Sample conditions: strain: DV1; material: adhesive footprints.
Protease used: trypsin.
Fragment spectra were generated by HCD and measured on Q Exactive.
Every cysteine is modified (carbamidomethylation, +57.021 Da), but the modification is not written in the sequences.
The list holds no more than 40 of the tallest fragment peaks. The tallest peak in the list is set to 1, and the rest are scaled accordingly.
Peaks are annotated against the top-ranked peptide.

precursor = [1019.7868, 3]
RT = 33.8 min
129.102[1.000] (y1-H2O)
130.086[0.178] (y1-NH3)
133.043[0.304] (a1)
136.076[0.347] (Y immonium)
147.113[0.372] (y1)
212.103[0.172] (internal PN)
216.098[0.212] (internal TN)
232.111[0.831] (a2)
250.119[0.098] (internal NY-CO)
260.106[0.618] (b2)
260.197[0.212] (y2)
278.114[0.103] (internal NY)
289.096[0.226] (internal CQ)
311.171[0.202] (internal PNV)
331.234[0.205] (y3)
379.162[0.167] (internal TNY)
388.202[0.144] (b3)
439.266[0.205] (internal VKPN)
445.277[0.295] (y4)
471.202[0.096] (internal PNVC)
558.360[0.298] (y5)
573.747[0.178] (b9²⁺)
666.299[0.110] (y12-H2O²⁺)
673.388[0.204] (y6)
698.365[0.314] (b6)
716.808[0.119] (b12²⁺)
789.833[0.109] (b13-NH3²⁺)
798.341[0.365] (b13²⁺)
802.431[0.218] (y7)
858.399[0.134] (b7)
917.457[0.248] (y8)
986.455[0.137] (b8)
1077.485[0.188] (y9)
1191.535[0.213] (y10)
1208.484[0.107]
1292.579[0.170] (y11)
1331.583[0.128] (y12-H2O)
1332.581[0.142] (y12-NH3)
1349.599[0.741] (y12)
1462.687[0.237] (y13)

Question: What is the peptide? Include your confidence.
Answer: CVKPNVCQCATNYLGTNCDEDLNAIK
Certainty: 0.99
Close rivals: none